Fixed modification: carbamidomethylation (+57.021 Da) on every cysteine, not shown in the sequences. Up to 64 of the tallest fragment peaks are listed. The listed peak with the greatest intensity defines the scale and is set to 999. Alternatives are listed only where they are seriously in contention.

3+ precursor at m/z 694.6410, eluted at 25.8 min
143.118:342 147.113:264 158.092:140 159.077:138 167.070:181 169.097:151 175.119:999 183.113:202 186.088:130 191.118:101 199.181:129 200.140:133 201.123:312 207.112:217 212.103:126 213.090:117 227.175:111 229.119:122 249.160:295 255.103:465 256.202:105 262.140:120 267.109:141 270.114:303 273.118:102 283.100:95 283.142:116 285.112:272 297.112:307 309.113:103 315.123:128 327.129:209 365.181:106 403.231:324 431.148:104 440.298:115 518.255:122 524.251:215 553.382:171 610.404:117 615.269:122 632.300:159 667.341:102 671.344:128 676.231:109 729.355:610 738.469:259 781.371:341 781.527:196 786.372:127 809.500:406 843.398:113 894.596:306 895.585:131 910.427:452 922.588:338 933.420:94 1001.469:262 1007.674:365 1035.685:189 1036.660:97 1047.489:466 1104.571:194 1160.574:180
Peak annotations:
* 175.119 = y1 +R
* 403.231 = y3 +ID
* 518.255 = y4 +D
* 632.300 = y5 +N
* 729.355 = y6 +P
* 365.181 = y6^2+
* 843.398 = y7 +N
* 1001.469 = y9 +GT
* 158.092 = y1-17
* 273.118 = y2-17
* 249.160 = a2
* 327.129 = PND internal
Sequence: LYDNGCNIMGTNPNDIDR (very likely, 90%)
Molecular formula: C84H132N26O32S2
Calculated mass: 2080.8942 Da
Mass error: +3.3 ppm
Explained intensity: 25%
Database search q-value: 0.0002
Measured neutral mass: 2080.901 Da

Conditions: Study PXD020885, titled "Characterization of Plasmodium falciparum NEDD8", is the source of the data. In terms of species, the sample is from Saccharomyces cerevisiae. Sample details: strain: BY4741; material: anti-HA immunoprecipitate of cell lysate; genotype: rub1 deletion expressing HA-tagged P. falciparum NEDD8; treatment: anti-HA immunoprecipitation; medium: YPD; extract: in-gel tryptic digest. The proteins underwent trypsin digestion. Mass spectrometer Q Exactive HF, fragmentation HCD.